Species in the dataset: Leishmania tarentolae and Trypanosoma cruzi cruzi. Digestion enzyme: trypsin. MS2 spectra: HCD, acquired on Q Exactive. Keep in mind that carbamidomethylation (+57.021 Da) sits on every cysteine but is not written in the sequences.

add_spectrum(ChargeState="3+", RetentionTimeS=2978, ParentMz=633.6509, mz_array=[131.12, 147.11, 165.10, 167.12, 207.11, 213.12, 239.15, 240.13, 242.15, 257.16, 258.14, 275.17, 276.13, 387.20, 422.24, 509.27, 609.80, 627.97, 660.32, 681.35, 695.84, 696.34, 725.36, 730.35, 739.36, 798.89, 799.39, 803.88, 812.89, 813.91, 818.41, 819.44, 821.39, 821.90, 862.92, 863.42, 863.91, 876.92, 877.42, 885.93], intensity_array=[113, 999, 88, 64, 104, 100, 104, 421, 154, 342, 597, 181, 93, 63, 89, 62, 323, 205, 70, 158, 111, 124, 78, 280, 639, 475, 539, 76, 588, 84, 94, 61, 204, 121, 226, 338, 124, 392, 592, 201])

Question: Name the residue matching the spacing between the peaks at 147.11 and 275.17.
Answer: The gap is 128.06, which matches glutamine (Q), residue mass 128.06.

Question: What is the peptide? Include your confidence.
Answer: LQQRYEREDTASFQK (99%)

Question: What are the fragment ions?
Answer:
mz,ion
147.11,y1
739.36,b12^2+
258.14,y2-NH3
877.42,b14^2+ iso1
812.89,b13^2+
876.92,b14^2+
257.16,y2-H2O
609.80,b9^2+
730.35,b12-H2O^2+
627.97,p-NH3^3+
275.17,y2
681.35,y6
242.15,b2
696.34,b11^2+ iso1
695.84,b11^2+
818.41,b6
276.13,FQ internal
422.24,y3
803.88,b13-H2O^2+
660.32,b10^2+
509.27,y4

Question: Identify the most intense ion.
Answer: The identity of the m/z 147.11 peak is y1: the last residue (K), charge 1+.

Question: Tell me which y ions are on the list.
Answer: y1, y2, y3, y4 and y6.

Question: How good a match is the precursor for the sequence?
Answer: Theoretical m/z 633.6500; mass error +1.4 ppm.

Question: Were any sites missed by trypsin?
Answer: Cleavage did not occur after R4 and R7; the total is 2.